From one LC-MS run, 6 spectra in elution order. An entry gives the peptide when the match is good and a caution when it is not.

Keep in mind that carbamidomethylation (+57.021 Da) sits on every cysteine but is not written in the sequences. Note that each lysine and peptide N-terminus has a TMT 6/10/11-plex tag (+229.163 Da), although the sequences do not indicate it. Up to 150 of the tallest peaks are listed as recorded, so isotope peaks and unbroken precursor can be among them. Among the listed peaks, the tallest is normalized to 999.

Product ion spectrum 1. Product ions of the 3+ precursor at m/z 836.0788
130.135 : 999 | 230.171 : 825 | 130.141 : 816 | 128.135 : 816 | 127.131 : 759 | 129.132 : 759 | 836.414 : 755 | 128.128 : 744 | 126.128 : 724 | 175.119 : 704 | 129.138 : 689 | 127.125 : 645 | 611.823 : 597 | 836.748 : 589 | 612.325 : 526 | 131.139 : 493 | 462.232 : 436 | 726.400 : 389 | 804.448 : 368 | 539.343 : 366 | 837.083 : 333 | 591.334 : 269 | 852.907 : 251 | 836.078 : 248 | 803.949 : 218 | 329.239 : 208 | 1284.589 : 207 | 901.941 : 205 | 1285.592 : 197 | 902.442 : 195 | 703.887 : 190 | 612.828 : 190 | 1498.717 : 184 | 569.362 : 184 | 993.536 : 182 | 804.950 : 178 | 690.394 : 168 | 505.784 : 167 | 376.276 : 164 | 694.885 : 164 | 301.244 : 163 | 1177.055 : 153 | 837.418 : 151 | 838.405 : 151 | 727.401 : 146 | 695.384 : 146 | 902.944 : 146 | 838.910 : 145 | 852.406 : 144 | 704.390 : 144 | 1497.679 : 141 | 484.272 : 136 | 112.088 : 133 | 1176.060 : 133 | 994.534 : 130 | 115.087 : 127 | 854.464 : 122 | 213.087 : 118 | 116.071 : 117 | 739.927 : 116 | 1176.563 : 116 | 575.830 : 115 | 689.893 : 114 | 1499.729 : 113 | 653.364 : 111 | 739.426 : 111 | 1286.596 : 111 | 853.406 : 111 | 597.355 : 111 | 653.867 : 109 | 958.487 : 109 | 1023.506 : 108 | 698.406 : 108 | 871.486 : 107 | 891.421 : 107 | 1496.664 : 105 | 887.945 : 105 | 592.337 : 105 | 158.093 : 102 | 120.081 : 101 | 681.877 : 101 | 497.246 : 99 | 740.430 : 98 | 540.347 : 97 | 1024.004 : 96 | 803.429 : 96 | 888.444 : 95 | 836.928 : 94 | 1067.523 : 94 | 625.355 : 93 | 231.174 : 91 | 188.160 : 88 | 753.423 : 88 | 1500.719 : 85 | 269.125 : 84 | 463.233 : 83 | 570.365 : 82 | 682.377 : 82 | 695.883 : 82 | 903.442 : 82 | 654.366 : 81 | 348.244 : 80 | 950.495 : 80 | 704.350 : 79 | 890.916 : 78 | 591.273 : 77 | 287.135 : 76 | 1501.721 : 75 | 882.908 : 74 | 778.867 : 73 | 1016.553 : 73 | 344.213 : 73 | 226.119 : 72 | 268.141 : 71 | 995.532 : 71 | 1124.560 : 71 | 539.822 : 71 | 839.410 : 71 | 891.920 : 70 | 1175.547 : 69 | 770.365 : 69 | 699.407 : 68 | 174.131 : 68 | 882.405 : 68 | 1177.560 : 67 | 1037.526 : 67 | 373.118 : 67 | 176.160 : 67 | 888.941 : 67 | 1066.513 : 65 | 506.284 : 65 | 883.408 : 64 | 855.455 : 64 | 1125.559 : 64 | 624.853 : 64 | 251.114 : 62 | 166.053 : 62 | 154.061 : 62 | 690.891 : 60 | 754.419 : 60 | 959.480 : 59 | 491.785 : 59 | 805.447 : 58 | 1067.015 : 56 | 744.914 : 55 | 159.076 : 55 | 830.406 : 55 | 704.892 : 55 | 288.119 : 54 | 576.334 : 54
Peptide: TH[Oxidation]IEQRPDCSSFVIESAER
Match confidence: fair, 75%
Peak assignments: imm R-NH3 112.088; imm F 120.081; tag reporter 126.128; tag reporter 127.125; tag reporter 127.131; tag reporter 128.128; tag reporter 128.135; tag reporter 129.132; tag reporter 129.138; tag reporter 130.135; tag reporter 130.141; tag reporter 131.139; y1-NH3+ 158.093; y1+ 175.119; intact tag 230.171; intact tag iso1 231.174; y2-NH3+ 287.135; int(ESA) 288.119; int(PDC) 373.118; y4+ 462.232; y4+ iso1 463.233; b2+ 484.272; int(QRPD) 497.246; b6++ 505.784; b6++ iso1 506.284; a3+ 569.362; a3+ iso1 570.365; y5+ 591.273; b3+ 597.355; b8++ 611.823; b8++ iso1 612.325; b8++ iso2 612.828; a4+ 698.406; a4+ iso1 699.407; y6+ 704.350; b4+ 726.400; b4+ iso1 727.401; b11-NH3++ 770.365; b11++ 778.867; y7+ 803.429; p-NH3+++ 830.406; p+++ 836.078; b12++ 852.406; b12++ iso1 852.907; b12++ iso2 853.406; b5+ 854.464; y15-NH3++ 882.405; y15-NH3++ iso1 882.908; y15-NH3++ iso2 883.408; y15++ 890.916; y15++ iso1 891.421; y15++ iso2 891.920; b13++ 901.941; b13++ iso1 902.442; b13++ iso2 902.944; b13++ iso3 903.442; y8+ 950.495; b14++ 958.487; b6-NH3+ 993.536; b6-NH3+ iso1 994.534; b6-NH3+ iso2 995.532; y9+ 1037.526; b16++ 1066.513; b16++ iso1 1067.015; b16++ iso2 1067.523; y10+ 1124.560; y10+ iso1 1125.559; y11+ 1284.589; y11+ iso1 1285.592; y11+ iso2 1286.596; y13+ 1496.664; y13+ iso1 1497.679

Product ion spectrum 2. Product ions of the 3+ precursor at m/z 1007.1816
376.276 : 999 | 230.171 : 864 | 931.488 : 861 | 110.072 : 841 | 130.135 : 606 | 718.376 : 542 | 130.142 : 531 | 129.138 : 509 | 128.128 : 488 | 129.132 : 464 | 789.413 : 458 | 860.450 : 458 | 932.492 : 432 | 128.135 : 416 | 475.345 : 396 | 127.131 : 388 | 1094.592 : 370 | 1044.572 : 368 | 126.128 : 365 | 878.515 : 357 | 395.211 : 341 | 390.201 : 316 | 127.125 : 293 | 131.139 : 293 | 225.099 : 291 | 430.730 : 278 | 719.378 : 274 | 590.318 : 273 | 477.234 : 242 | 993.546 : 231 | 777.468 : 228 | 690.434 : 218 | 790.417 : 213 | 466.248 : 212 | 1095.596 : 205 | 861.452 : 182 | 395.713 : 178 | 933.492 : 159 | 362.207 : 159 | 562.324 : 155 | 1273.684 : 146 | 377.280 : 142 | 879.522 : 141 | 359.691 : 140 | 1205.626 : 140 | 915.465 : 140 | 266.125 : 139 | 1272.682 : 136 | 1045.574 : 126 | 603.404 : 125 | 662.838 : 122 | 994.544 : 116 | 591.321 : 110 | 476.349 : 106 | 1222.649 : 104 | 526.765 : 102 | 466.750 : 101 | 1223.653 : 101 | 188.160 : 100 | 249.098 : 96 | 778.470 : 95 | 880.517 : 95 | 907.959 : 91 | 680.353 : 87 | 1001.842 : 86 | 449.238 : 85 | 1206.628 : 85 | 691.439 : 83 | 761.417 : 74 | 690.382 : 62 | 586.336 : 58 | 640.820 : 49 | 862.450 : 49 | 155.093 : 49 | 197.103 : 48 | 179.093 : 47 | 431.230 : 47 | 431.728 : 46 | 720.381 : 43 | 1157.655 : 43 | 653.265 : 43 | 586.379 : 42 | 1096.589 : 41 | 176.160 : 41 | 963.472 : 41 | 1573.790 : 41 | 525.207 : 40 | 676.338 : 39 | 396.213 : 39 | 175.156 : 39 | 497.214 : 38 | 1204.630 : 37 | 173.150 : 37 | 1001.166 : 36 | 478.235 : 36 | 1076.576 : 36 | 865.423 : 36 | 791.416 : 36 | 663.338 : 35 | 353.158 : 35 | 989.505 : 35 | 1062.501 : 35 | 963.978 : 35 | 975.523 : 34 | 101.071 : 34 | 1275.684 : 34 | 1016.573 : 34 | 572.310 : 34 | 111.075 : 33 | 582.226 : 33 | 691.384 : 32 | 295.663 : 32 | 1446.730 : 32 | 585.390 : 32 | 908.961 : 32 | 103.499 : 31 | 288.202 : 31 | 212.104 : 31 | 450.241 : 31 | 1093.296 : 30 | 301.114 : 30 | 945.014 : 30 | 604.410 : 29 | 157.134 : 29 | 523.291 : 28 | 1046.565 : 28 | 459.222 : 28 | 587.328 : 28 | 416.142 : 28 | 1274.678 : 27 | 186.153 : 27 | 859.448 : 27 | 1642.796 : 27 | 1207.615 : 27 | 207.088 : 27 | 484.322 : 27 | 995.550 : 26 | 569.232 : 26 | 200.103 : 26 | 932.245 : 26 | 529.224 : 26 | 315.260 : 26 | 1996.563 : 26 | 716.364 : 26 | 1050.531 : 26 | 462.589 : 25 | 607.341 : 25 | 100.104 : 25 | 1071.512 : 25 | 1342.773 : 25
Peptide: CSLQAAAILDANDSHQTDTSSQVK selected as M+1
Match confidence: good, 90%
Also possible: CSLQAAAILDAN[Deamidated]DSHQTDTSSQVK (speculative, 5%)
Peak assignments, taking the likeliest candidate: imm Q 101.071; imm H 110.072; imm H iso1 111.075; tag reporter 126.128; tag reporter 127.125; tag reporter 127.131; tag reporter 128.128; tag reporter 128.135; tag reporter 129.132; tag reporter 129.138; tag reporter 130.135; tag reporter 130.142; tag reporter 131.139; int(SH-CO) 197.103; int(QA) 200.103; int(SH-H2O) 207.088; int(SH) 225.099; intact tag 230.171; int(HQ) 266.125; int(DAN) 301.114; int(SHQ) 353.158; a1+ 362.207; y1+ 376.276; y1+ iso1 377.280; b1+ 390.201; int(DAND) 416.142; a2+ 449.238; a2+ iso1 450.241; b2-H2O+ 459.222; y2+ 475.345; y2+ iso1 476.349; b2+ 477.234; b2+ iso1 478.235; a3+ 562.324; b3-H2O+ 572.310; y3-H2O+ 585.390; y3-NH3+ 586.379; b3+ 590.318; b3+ iso1 591.321; y3+ 603.404; y3+ iso1 604.410; y10++ 680.353; a4+ 690.382; y4+ 690.434; a4+ iso1 691.384; y4+ iso1 691.439; b4+ 718.376; b4+ iso1 719.378; b4+ iso2 720.381; a5+ 761.417; y5+ 777.468; y5+ iso1 778.470; b5+ 789.413; b5+ iso1 790.417; b5+ iso2 791.416; b6+ 860.450; b6+ iso1 861.452; b6+ iso2 862.450; y6+ 878.515; y6+ iso1 879.522; b7+ 931.488; b7+ iso1 932.492; b7+ iso2 933.492; y7+ 993.546; y7+ iso1 994.544; y7+ iso2 995.550; p-NH3+++ 1001.166; a8+ 1016.573; b8+ 1044.572; b8+ iso1 1045.574; b18-NH3++ 1062.501; y8-H2O+ 1076.576; y8+ 1094.592; y8+ iso1 1095.596; b9+ 1157.655; y9-H2O+ 1204.630; y9-NH3+ 1205.626; y9-NH3+ iso1 1206.628; y9+ 1222.649; y9+ iso1 1223.653; b10+ 1272.682; b10+ iso1 1273.684; b10+ iso2 1274.678; b10+ iso3 1275.684; y11+ 1446.730; b14-NH3+ 1642.796

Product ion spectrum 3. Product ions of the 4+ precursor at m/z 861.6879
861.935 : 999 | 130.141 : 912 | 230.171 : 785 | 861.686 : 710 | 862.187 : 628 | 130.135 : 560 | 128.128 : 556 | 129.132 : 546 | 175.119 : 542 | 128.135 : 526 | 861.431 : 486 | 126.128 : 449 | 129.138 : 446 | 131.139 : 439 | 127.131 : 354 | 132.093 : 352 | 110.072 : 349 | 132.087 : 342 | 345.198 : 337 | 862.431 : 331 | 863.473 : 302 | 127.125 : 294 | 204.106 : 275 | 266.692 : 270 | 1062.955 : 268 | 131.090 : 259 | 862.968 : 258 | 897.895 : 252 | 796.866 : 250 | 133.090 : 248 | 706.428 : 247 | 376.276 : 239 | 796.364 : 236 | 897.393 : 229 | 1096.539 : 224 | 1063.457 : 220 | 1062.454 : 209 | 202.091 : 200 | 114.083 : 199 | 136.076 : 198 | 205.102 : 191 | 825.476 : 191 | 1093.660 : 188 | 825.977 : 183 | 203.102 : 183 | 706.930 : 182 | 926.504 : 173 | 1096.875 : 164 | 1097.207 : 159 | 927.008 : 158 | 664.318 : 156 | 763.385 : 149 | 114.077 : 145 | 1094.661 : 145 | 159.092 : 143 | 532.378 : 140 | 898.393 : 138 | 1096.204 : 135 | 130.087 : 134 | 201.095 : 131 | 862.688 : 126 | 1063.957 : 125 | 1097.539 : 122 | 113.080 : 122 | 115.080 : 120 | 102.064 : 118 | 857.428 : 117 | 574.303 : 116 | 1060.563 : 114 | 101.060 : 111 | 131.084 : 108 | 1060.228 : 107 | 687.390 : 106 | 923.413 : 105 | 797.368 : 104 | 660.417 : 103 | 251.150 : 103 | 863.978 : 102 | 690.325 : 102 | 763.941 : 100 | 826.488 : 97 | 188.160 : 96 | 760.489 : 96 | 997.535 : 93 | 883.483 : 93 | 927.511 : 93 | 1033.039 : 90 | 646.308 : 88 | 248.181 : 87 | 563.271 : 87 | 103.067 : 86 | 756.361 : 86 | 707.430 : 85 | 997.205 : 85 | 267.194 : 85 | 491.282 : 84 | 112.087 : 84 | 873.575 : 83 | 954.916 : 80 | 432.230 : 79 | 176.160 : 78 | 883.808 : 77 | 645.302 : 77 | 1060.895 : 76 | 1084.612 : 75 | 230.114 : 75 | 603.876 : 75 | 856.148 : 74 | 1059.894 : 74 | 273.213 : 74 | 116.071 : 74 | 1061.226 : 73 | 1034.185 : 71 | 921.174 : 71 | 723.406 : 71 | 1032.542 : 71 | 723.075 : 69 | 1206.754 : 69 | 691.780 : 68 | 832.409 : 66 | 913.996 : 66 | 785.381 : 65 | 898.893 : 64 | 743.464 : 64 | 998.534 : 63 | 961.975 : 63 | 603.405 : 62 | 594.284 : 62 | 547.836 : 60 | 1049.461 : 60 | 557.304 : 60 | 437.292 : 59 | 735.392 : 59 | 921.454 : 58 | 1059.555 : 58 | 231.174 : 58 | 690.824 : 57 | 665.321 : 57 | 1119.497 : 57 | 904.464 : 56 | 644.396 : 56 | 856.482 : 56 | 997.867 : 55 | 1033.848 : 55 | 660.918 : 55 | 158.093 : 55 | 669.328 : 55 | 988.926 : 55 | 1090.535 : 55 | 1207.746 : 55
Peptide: DSMTVCWNRPDSDGGSEIIGYIVEKR selected as M+1
Match confidence: firm, 99%
Peak assignments: imm R-NH3 112.087; tag reporter 126.128; tag reporter 127.125; tag reporter 127.131; tag reporter 128.128; tag reporter 128.135; tag reporter 129.132; tag reporter 129.138; tag reporter 130.135; tag reporter 130.141; tag reporter 131.139; imm Y 136.076; y1-NH3+ 158.093; imm W 159.092; y1+ 175.119; intact tag 230.171; intact tag iso1 231.174; y2++ 266.692; y2++ iso1 267.194; b1+ 345.198; b2+ 432.230; y5++ 437.292; y2+ 532.378; b3+ 563.271; y8++ 603.876; y3-NH3+ 644.396; b4-H2O+ 646.308; y9++ 660.417; y9++ iso1 660.918; b4+ 664.318; b4+ iso1 665.321; b9++ 690.325; b9++ iso1 690.824; a5+ 735.392; y4-NH3+ 743.464; y4+ 760.489; b5+ 763.385; b11++ 796.364; b11++ iso1 796.866; b11++ iso2 797.368; y13++ 825.476; y13++ iso1 825.977; p++++ 861.431; p++++ iso1 861.686; p++++ iso2 861.935; p++++ iso3 862.187; y5+ 873.575; b13++ 897.393; b13++ iso1 897.895; b13++ iso2 898.393; b13++ iso3 898.893; b6+ 923.413; y15++ 926.504; y15++ iso1 927.008; y15++ iso2 927.511; b16-H2O++ 988.926; y17++ 1032.542; y17++ iso1 1033.039; b17++ 1062.454; b17++ iso1 1062.955; b17++ iso2 1063.457; b17++ iso3 1063.957; y7+ 1093.660; y7+ iso1 1094.661

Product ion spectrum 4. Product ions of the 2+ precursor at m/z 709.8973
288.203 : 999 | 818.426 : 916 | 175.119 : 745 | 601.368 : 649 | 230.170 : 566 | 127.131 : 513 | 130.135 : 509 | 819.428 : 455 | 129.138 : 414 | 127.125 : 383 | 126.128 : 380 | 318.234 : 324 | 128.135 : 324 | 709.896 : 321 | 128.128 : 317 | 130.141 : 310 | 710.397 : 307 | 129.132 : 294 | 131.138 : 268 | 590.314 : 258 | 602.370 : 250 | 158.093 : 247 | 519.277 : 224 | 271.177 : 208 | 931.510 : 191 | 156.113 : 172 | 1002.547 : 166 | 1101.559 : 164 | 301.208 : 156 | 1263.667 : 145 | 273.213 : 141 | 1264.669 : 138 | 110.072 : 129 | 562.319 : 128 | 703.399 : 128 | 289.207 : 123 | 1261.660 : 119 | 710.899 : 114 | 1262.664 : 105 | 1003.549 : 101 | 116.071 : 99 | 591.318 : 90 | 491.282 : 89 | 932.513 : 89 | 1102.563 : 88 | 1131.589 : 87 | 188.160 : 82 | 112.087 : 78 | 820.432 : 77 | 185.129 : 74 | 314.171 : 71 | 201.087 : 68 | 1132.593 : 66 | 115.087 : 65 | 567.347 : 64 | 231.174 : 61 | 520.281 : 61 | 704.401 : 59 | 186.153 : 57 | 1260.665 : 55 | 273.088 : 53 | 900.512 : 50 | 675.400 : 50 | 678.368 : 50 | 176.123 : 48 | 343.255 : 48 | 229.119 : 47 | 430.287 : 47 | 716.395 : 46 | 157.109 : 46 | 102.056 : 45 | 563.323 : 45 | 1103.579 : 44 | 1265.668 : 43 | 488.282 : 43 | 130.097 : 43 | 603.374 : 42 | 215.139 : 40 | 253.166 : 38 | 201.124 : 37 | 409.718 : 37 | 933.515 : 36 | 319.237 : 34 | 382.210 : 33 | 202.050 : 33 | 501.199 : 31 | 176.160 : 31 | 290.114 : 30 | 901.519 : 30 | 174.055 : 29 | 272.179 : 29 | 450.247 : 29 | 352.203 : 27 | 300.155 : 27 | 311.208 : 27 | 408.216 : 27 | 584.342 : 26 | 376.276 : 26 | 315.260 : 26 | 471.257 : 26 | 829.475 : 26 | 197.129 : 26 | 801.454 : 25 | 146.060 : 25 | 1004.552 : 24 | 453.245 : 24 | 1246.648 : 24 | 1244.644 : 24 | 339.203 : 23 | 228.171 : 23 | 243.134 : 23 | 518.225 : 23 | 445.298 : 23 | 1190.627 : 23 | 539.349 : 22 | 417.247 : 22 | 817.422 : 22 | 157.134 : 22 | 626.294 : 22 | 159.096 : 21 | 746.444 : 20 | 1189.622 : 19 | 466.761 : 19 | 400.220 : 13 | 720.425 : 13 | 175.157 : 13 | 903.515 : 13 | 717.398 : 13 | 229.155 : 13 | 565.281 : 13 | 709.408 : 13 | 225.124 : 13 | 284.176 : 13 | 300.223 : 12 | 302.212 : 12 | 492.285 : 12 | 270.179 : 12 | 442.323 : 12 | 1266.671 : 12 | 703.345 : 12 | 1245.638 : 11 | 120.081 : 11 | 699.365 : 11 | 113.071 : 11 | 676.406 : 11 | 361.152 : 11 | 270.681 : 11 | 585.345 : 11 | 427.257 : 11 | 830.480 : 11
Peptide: AW[Dioxidation]ALDIAELR
Match confidence: good, 90%
Peak assignments: imm E 102.056; imm R-NH3 112.087; tag reporter 126.128; tag reporter 127.125; tag reporter 127.131; tag reporter 128.128; tag reporter 128.135; tag reporter 129.132; tag reporter 129.138; tag reporter 130.135; tag reporter 130.141; tag reporter 131.138; y1-H2O+ 157.109; int(AL-CO) 157.134; y1-NH3+ 158.093; y1-NH3+ iso1 159.096; y1+ 175.119; y1+ iso1 176.123; int(AL) 185.129; int(AE) 201.087; int(LD-CO) 201.124; int(EL-CO) 215.139; int(EL-H2O) 225.124; int(LD) 229.119; intact tag 230.170; intact tag iso1 231.174; int(EL) 243.134; y2-NH3+ 271.177; y2-NH3+ iso1 272.179; a1+ 273.213; y2+ 288.203; y2+ iso1 289.207; int(W[Dioxidation]A) 290.114; int(ALD) 300.155; b1+ 301.208; b1+ iso1 302.212; int(IAE) 314.171; y3-NH3+ 400.220; y3+ 417.247; int(IAEL) 427.257; y4-NH3+ 471.257; y4+ 488.282; a2+ 491.282; a2+ iso1 492.285; int(W[Dioxidation]ALD) 518.225; b2+ 519.277; b2+ iso1 520.281; a3+ 562.319; a3+ iso1 563.323; y5-NH3+ 584.342; y5-NH3+ iso1 585.345; b3+ 590.314; b3+ iso1 591.318; y5+ 601.368; y5+ iso1 602.370; y5+ iso2 603.374; a4+ 675.400; a4+ iso1 676.406; y6-NH3+ 699.365; b4+ 703.399; b4+ iso1 704.401; p++ 709.896; p++ iso1 710.397; p++ iso2 710.899; y6+ 716.395; y6+ iso1 717.398; b5+ 818.426; b5+ iso1 819.428; b5+ iso2 820.432; y7+ 829.475; y7+ iso1 830.480; y8+ 900.512; y8+ iso1 901.519; a6+ 903.515; b6+ 931.510; b6+ iso1 932.513; b6+ iso2 933.515; b7+ 1002.547; b7+ iso1 1003.549; b7+ iso2 1004.552; y9-NH3+ 1101.559; y9-NH3+ iso1 1102.563; b8+ 1131.589; b8+ iso1 1132.593

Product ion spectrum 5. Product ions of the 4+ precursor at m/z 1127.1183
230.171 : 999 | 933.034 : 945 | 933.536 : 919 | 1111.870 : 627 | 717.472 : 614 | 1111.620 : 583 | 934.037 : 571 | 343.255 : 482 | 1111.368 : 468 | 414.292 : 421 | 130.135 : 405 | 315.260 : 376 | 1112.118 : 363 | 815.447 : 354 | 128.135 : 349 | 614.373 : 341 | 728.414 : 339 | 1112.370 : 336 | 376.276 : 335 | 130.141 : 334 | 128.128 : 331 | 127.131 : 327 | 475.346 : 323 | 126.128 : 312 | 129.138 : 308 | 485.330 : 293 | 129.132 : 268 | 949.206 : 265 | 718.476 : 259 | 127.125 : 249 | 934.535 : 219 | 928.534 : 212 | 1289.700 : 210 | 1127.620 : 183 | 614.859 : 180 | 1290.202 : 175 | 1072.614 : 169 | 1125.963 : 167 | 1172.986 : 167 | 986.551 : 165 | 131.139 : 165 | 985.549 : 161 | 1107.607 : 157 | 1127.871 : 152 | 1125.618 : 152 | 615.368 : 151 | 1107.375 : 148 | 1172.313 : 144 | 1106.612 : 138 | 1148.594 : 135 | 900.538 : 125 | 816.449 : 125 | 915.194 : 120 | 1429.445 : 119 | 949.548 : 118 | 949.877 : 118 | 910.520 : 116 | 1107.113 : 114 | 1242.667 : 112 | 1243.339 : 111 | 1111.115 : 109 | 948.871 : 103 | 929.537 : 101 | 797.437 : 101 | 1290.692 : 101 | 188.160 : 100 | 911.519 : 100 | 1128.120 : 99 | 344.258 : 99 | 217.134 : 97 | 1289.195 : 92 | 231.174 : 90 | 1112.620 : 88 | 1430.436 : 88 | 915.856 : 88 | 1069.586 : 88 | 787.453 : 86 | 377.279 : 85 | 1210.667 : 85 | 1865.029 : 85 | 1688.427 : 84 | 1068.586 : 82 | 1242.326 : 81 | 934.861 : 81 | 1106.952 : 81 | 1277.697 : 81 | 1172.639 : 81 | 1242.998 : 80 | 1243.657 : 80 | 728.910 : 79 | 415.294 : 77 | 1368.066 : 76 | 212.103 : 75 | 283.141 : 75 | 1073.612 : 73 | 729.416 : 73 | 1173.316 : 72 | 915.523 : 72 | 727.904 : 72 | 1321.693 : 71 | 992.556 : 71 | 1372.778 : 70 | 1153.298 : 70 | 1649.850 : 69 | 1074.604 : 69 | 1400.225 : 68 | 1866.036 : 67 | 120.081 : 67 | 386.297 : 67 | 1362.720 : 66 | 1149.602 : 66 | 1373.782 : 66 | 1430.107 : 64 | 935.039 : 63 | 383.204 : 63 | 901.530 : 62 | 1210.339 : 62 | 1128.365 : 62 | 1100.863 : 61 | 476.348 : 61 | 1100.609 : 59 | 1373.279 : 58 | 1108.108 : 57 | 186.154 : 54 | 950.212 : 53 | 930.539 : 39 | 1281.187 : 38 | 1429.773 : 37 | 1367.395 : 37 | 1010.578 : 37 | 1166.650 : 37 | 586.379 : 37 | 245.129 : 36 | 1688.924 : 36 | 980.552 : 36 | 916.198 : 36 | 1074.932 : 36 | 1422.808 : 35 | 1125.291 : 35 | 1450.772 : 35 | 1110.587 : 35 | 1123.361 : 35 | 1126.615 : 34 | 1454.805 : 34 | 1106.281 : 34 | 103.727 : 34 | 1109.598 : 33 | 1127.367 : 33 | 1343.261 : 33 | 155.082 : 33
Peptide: IAAENSIGM[Oxidation]GPFVETPNALVIRDPITVPERPE[Methyl]DLEVK
Match confidence: fair, 70%
Also possible: IAAENSIGMGP[Oxidation]FVETPNALVIRDPITVPERPE[Methyl]DLEVK (speculative, 10%)
Peak assignments, taking the likeliest candidate: imm F 120.081; tag reporter 126.128; tag reporter 127.125; tag reporter 127.131; tag reporter 128.128; tag reporter 128.135; tag reporter 129.132; tag reporter 129.138; tag reporter 130.135; tag reporter 130.141; tag reporter 131.139; int(GP) 155.082; int(PN) 212.103; int(PF-CO) 217.134; intact tag 230.171; intact tag iso1 231.174; int(PF) 245.129; int(PNA) 283.141; a1+ 315.260; b1+ 343.255; b1+ iso1 344.258; y1+ 376.276; y1+ iso1 377.279; int(PER) 383.204; a2+ 386.297; b2+ 414.292; b2+ iso1 415.294; y2+ 475.346; y2+ iso1 476.348; b3+ 485.330; y3-H2O+ 586.379; b4+ 614.373; y8++ 614.859; y4+ 717.472; y4+ iso1 718.476; y10++ 727.904; b5+ 728.414; b5+ iso1 729.416; a6+ 787.453; b6-H2O+ 797.437; b6+ 815.447; b6+ iso1 816.449; a7+ 900.538; b7-H2O+ 910.520; b7-H2O+ iso1 911.519; y22+++ 915.194; y22+++ iso1 915.523; y22+++ iso2 915.856; y22+++ iso3 916.198; b7+ 928.534; b7+ iso1 929.537; b7+ iso2 930.539; y14++ 933.034; y14++ iso1 933.536; y14++ iso2 934.037; y14++ iso3 934.535; y23+++ 948.871; y23+++ iso1 949.206; y23+++ iso2 949.548; y23+++ iso3 949.877; b8+ 985.549; b8+ iso1 986.551; b9-CH4SO+ 1068.586; b9-CH4SO+ iso1 1069.586; y7+ 1072.614; y7+ iso1 1073.612; p-CH4SO++++ 1111.115; p-CH4SO++++ iso1 1111.368; p-CH4SO++++ iso2 1111.620; p-CH4SO++++ iso3 1111.870; y28+++ 1125.291; b10-CH4SO+ 1125.618; b10-CH4SO+ iso1 1126.615; y23++ 1422.808; y10+ 1454.805

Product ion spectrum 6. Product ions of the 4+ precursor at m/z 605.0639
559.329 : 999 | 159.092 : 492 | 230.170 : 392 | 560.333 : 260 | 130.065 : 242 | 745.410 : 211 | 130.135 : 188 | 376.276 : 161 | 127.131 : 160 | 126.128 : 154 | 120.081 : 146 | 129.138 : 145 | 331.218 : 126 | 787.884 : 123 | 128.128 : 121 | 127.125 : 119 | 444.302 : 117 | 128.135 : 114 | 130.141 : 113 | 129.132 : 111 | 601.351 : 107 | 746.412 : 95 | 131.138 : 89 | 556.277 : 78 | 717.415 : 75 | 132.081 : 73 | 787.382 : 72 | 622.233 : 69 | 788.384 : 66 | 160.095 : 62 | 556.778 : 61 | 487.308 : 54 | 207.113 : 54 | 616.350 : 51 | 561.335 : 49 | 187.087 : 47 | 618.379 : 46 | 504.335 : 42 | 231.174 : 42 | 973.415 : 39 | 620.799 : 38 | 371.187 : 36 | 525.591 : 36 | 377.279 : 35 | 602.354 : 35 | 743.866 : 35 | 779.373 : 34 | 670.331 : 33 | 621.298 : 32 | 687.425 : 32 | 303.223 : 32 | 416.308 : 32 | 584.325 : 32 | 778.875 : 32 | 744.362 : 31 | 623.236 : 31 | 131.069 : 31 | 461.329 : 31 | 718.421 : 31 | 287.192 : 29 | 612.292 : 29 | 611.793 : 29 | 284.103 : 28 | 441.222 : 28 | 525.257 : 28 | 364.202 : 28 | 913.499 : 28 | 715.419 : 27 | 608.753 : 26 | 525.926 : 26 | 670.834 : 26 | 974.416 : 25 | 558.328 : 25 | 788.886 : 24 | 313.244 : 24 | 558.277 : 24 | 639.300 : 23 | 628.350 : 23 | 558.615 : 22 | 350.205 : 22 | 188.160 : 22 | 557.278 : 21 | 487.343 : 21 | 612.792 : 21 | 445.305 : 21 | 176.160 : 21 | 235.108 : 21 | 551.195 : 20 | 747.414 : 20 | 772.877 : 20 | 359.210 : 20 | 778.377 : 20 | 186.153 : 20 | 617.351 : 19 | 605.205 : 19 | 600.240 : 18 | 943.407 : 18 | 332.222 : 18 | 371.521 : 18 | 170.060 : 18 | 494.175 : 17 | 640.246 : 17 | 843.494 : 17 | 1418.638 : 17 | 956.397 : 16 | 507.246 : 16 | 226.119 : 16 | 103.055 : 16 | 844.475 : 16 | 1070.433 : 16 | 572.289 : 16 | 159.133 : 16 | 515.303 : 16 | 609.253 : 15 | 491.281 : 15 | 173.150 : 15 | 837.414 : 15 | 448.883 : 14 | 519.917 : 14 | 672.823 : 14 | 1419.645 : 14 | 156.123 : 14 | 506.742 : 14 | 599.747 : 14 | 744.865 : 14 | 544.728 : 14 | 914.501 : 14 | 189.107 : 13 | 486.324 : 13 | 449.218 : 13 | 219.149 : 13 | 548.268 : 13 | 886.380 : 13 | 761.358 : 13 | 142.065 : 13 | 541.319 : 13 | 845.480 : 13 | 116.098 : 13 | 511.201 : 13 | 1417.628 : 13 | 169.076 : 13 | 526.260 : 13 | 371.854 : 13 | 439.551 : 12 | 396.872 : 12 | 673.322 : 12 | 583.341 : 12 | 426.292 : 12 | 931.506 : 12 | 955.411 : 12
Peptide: not identified

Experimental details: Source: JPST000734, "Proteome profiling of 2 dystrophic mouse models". Sample source (organism): Mus musculus. Conditions of this sample: strain: C57BL/6 background; material: tibialis anterior muscle; health: mixed: healthy and Duchenne muscular dystrophy models; time: 80 weeks of age; multiplexed genotypes: wild type, mdx, mdx52 (3 mice each); fraction: IEF fraction 39. Protease: trypsin. Instrument: Q Exactive (fragmentation by HCD).